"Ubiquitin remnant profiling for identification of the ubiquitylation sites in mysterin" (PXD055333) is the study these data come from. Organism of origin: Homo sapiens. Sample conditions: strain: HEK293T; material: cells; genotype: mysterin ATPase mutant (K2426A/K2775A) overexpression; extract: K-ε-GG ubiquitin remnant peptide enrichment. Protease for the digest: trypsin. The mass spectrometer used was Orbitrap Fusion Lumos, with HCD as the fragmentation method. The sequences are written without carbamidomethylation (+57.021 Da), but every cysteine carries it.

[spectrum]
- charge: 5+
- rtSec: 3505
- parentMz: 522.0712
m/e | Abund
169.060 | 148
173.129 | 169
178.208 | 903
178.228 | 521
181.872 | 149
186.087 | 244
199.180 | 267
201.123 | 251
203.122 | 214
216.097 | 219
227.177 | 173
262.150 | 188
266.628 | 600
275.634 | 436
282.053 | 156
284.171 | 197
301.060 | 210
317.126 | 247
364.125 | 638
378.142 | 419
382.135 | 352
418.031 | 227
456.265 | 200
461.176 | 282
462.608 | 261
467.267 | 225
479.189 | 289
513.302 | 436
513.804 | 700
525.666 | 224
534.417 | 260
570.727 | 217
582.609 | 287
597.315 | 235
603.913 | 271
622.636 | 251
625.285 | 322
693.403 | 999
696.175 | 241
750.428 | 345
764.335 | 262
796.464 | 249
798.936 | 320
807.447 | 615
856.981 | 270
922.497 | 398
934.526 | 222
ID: EHDPVGQMVNNPK[GG]IHLAQSLHK - 0.90
Modified residues: a diglycine remnant of ubiquitin on K13
Calculated monoisotopic mass: 2605.3183 Da
Mass error: +0.5 ppm
From protein: Exportin-2 (CSE1L, P55060)
Position in protein: 913-934
Labelled peaks: 693.403: y11++, 364.125: b3-H2O+, 807.447: y13++, 922.497: y15++, 382.135: b3+, 750.428: y12++, 798.936: y13-NH3++, 479.189: b4+, 461.176: b4-H2O+, 856.981: y14++, 462.608: y11+++, 796.464: y7+, 317.126: int(GQM), 467.267: y8++, 284.171: y2+